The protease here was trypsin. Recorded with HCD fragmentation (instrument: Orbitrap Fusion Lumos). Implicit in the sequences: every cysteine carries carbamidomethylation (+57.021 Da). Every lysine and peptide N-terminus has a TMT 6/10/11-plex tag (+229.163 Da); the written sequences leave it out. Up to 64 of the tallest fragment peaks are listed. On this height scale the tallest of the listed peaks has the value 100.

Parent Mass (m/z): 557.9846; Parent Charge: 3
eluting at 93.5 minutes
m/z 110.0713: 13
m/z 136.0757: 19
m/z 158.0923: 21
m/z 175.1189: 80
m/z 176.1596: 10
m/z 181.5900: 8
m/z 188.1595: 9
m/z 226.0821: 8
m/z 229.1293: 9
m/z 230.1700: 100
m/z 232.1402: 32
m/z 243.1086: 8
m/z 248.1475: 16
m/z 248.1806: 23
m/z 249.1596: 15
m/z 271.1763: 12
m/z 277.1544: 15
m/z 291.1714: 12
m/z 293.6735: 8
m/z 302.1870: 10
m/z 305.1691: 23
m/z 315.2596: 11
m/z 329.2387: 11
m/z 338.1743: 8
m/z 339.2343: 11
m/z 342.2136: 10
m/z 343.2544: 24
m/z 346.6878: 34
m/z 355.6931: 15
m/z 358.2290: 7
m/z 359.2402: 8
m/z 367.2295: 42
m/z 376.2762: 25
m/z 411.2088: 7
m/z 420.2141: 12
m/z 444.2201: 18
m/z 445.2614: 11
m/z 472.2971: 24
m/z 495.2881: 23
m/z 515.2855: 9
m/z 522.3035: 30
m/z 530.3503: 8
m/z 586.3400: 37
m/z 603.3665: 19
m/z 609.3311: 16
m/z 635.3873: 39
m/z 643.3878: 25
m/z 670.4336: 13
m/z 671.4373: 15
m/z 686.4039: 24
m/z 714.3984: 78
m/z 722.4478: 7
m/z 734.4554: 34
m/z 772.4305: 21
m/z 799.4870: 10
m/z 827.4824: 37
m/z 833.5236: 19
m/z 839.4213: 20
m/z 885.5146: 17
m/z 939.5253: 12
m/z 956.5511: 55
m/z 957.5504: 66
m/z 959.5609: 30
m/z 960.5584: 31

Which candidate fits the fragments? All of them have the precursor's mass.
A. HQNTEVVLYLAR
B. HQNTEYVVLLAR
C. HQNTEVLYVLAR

Selected: A, HQNTEVVLYLAR. A count of matched b and y ions gives 14 for A, 11 for B and 12 for C.

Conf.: secure, 99%
Marked peaks: 110.0713 (immonium H), 136.0757 (immonium Y), 158.0923 (y1-NH3), 175.1189 (y1), 229.1293 (y2-NH3), 230.1700 (tag ion), 248.1475 (b2 2+), 305.1691 (b3 2+), 339.2343 (a1), 342.2136 (y3-NH3), 346.6878 (b4-H2O 2+), 355.6931 (b4 2+), 359.2402 (y3), 367.2295 (b1), 411.2088 (b5-H2O 2+), 420.2141 (b5 2+), 495.2881 (b2), 522.3035 (y4), 609.3311 (b3), 635.3873 (y5), 734.4554 (y6), 833.5236 (y7), 839.4213 (b5)